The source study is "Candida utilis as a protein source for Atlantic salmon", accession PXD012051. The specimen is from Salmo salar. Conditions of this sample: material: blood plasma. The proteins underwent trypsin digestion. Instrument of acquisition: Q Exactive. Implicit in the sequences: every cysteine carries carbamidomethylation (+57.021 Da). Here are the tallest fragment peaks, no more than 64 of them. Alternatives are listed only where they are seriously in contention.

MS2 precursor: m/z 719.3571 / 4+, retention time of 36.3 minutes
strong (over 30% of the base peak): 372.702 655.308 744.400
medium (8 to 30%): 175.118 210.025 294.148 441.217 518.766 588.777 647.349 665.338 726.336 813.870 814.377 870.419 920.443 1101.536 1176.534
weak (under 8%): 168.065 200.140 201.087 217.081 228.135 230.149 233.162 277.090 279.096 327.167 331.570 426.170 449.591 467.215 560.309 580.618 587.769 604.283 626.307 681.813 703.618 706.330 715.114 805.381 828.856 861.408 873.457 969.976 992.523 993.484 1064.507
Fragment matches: 175.118 is y1 | 560.309 is y4 | 647.349 is y5 | 744.400 is y6 | 372.702 is y6 2+ | 873.457 is y7 | 1101.536 is y10 | 813.870 is y15 2+ | 870.419 is y16 2+ | 580.618 is y16 3+ | 518.766 is b9 2+ | 726.336 is y13-NH3 2+ | 861.408 is y16-H2O 2+ | 920.443 is b8-NH3 | 715.114 is parent-NH3 4+
Suggested sequence: SKRPSAYM(ox)VVLGTHTEGGNEPSKQER (confidence 90%)
Modified residues: oxidation on M8; Molecular formula: C120H196N38O42S; Theoretical neutral mass: 2873.4090 Da; Precursor mass error: -3.4 ppm; Backbone bonds with an ion: 9 of 25; Protein: Plasminogen (LOC106571394, A0A1S3MAB2); Residues: 622-647; Taxon: Salmo salar; Precursor neutral mass: 2873.399 Da